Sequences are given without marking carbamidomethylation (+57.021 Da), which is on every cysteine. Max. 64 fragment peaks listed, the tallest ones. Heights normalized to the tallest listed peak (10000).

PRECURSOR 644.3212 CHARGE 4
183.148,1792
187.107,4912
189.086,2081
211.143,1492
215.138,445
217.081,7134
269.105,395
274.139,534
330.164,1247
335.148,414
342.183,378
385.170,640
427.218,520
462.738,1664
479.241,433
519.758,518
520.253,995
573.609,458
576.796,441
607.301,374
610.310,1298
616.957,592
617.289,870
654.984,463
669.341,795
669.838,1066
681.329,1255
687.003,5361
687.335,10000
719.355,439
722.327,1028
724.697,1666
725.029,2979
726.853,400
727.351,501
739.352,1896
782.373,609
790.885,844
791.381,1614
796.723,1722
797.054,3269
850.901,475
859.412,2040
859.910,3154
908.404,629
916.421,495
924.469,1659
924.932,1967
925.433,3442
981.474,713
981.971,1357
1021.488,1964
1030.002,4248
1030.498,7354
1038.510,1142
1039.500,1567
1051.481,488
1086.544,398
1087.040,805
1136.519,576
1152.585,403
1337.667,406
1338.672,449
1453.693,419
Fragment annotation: 187.107 [b2+], 274.139 [b3+], 330.164 [int SEL], 335.148 [y2+], 342.183 [int PIM], 385.170 [b4-H2O+], 427.218 [int SELP], 462.738 [y7++], 479.241 [int PIMH], 519.758 [y8++], 607.301 [int PIMHQ], 610.310 [y4+], 616.957 [y14+++], 617.289 [y14+++ isotope], 669.341 [y10++], 669.838 [y10++ isotope], 687.003 [y16+++], 687.335 [y16+++ isotope], 722.327 [y5-NH3+], 724.697 [y17+++], 725.029 [y17+++ isotope], 726.853 [y11++], 727.351 [y11++ isotope], 739.352 [y5+], 782.373 [y12-NH3++], 790.885 [y12++], 796.723 [y19+++], 797.054 [y19+++ isotope], 850.901 [y13-NH3++], 859.412 [y13++], 859.910 [y13++ isotope], 916.421 [y14-NH3++], 924.469 [y7+], 924.932 [y14++], 925.433 [y14++ isotope], 981.474 [y15++], 981.971 [y15++ isotope], 1021.488 [y8-NH3+], 1030.002 [y16++], 1030.498 [y16++ isotope], 1038.510 [y8+], 1086.544 [y17++], 1087.040 [y17++ isotope], 1337.667 [y10+], 1338.672 [y10+ isotope]
Top hit: SVSELPIMHQDWLNGKEFKCR
Match confidence: 0.99
Not ruled out: none in contention
Modified residues: only the fixed ones | Molecular formula: C113H176N32O33S2 | Intensity explained: 77% | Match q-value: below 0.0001 | Precursor neutral mass: 2573.256 Da | Stretches of unproven order: S1-V2, W12-L13, G15-K16, F18-K19, C20-R21

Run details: The study covers Homo sapiens and Mus musculus. enzyme=trypsin. Measurements were performed with Q Exactive as the instrument.